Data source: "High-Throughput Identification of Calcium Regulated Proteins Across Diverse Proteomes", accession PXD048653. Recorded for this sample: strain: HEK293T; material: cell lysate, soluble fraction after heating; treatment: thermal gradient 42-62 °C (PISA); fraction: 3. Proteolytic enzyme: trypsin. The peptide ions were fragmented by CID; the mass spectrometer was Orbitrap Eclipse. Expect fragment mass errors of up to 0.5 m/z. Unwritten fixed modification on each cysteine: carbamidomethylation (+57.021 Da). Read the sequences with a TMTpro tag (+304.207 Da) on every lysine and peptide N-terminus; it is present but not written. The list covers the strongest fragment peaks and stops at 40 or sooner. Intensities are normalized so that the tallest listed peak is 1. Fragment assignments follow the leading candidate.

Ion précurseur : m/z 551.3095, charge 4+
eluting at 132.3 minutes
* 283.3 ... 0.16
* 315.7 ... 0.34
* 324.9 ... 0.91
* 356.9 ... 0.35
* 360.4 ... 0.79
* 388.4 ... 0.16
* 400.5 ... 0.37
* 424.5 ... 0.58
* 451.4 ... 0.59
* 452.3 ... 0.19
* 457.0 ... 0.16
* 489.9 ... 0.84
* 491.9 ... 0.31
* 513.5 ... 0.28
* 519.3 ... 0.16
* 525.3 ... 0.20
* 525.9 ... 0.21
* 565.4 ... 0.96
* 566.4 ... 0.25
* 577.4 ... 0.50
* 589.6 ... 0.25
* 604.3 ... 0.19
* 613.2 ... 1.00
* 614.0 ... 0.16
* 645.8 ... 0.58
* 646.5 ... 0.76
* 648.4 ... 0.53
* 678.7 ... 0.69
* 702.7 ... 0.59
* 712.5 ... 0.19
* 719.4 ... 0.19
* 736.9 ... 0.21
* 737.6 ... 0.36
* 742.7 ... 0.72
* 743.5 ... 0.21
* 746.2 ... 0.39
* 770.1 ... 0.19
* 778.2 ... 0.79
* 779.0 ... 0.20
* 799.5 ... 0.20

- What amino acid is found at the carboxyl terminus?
  K, lysine.

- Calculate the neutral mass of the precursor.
  The m/z less the proton mass (1.00728), all multiplied by 4, is 2201.209 Da.

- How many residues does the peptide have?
  15 residues long.

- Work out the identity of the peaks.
  - 451.4: y1 +K
- 565.4: y2 +N
- 283.3: y2^2+
- 712.5: y3 +F
- 799.5: y4 +S
- 400.5: y4^2+
- 457.0: y5^2+ +L
- 513.5: y6^2+ +I
- 613.2: y8^2+ +AQ
- 678.7: y9^2+ +M
- 742.7: y10^2+ +Q
- 778.2: y11^2+ +A
- 648.4: b4
- 719.4: b5 +A
- 489.9: b7^2+ +QM
- 525.3: b8^2+ +A
- 589.6: b9^2+ +Q
- 645.8: b10^2+ +I
- 702.7: b11^2+ +L
- 746.2: b12^2+ +S
- 736.9: b12-H2O^2+
- 577.4: b3 or y7^2+
- 452.3: y1 isotope
- 566.4: y2 isotope

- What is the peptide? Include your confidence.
  GNTAAQMAQILSFNK, probability 0.99

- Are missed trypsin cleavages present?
  No, none.

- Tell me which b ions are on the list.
  b4, b5, b7, b8, b9, b10, b11 and b12.

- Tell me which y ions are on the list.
  y1, y2, y3, y4, y5, y6, y8, y9, y10 and y11.

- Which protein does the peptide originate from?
  Serpin B6 (SERPINB6, P35237), residues 47 to 61.